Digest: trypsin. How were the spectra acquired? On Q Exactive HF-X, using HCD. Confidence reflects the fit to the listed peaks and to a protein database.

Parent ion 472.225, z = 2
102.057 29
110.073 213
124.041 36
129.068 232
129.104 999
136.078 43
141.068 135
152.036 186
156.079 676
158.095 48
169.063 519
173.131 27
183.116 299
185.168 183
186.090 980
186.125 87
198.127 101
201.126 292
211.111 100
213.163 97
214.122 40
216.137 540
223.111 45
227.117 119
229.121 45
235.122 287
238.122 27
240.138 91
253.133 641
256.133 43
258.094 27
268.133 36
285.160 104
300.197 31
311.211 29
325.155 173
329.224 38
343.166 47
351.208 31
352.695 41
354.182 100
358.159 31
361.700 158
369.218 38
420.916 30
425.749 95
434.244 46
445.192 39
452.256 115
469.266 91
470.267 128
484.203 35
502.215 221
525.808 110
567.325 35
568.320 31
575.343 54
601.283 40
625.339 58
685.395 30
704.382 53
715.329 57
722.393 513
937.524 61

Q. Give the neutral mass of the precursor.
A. (m/z − 1.00728) × 2 = 942.435 Da.

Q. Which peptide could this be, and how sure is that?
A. EVNVGSMAH
Confidence: 0.99

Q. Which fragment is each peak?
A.
a1 102.057
imm H 110.073
y1 156.079
a2 201.126
b2-H2O 211.111
y2 227.117
b2 229.121
b3-H2O 325.155
b3 343.166
y3 358.159
y4 445.192
y5-H2O 484.203
y5 502.215
y6 601.283
y7 715.329

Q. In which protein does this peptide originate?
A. PTS system mannose-specific EIIAB component (CKN69_02930, A0A2R8A4Z0, Carnobacterium divergens), residues 264 to 272; the same sequence is also encoded elsewhere (other genes: 2).

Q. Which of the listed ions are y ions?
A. y1, y2, y3, y4, y5, y6 and y7.